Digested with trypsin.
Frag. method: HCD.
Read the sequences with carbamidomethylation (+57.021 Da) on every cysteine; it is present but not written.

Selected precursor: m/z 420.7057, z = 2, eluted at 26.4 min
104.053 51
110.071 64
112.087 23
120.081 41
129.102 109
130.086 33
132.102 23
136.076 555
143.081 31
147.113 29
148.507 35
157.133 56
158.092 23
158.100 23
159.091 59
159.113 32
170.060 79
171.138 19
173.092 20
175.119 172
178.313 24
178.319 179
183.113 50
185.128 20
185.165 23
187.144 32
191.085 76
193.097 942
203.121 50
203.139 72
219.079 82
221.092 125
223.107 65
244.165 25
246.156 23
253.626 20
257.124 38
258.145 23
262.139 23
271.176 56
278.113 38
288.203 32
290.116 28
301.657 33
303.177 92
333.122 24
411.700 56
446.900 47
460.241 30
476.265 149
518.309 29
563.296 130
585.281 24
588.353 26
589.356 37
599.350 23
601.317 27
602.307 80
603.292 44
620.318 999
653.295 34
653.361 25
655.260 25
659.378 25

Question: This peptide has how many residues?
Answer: A total of 8 residues.

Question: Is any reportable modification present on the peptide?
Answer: The answer is no.

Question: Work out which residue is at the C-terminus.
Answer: Arginine (R).

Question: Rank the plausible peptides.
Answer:
- GYGSGMLR (0.95)

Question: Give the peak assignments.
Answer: 104.053 immonium M, 112.087 immonium R-NH3, 136.076 immonium Y, 158.092 y1-NH3, 175.119 y1, 193.097 a2, 221.092 b2, 271.176 y2-NH3, 278.113 b3, 288.203 y2, 301.657 y6-H2O 2+, 333.122 GSGM internal, 411.700 precursor-H2O 2+, 476.265 y4, 563.296 y5, 602.307 y6-H2O, 603.292 y6-NH3, 620.318 y6

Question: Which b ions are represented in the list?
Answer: b2 and b3.